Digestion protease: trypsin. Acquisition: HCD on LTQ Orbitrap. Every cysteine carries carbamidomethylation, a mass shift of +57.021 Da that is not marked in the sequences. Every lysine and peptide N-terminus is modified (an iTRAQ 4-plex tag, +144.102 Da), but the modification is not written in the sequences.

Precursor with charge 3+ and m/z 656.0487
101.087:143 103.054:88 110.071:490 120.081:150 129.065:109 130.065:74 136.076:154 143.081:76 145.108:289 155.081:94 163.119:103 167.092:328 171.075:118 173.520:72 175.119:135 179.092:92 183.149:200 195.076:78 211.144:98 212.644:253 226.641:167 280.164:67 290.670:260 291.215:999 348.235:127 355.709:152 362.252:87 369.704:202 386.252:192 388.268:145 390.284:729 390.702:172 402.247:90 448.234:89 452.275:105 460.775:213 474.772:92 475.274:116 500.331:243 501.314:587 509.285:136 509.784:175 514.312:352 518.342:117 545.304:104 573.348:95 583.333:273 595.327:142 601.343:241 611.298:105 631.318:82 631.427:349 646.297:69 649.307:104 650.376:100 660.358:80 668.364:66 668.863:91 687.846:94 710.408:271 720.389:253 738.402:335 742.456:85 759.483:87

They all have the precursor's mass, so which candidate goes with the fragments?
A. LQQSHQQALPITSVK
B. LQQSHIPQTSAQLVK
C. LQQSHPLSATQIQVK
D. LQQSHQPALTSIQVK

Select C (LQQSHPLSATQIQVK). The matched b and y ions number 7 for A, 10 for B, 12 for C and 10 for D.

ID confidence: 0.99
Peaks accounted for:
110.07  imm(H)
145.11  intact tag
183.15  int PL-CO
211.14  int PL
291.22  y1
369.70  b5++
386.25  b2
390.28  y2
474.77  b7++
500.33  y3-H2O
501.31  y3-NH3
509.29  b8-H2O++
514.31  b3
518.34  y3
573.35  a4
583.33  b4-H2O
595.33  b10-H2O++
601.34  b4
631.43  y4
650.38  precursor-NH3+++
668.36  b11++
668.86  b11++ M+1
710.41  a5
720.39  b5-H2O
738.40  b5
742.46  y5-NH3
759.48  y5